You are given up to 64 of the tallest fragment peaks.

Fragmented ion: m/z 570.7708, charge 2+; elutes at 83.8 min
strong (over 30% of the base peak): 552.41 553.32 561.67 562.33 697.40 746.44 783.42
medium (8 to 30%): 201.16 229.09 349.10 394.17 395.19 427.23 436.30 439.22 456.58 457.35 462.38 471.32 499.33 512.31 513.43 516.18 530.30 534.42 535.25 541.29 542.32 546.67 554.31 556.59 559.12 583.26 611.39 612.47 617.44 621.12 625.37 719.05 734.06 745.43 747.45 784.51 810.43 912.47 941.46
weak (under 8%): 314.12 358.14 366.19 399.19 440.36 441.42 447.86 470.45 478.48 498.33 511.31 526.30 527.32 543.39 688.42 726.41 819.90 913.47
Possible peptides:
  DLEGTYLC(pam)R	medium
Observed mass: 1139.527 Da
Peak labels:
201.16 → a2
229.09 → b2
349.10 → y2
358.14 → b3
447.86 → y7-H2O 2+
462.38 → y3
498.33 → b5-H2O
513.43 → y8 2+
516.18 → b5
561.67 → prec-H2O 2+
625.37 → y4
726.41 → y5
783.42 → y6
784.51 → y6 M+1
912.47 → y7
913.47 → y7 M+1

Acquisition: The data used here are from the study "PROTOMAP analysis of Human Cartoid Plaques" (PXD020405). Sample organism: Homo sapiens. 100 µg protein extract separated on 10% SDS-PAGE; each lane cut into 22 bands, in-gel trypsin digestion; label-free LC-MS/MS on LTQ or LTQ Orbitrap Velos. Proteolysis was carried out with trypsin. The spectra were recorded with CID fragmentation. Fragment m/z values are accurate only to about 0.5.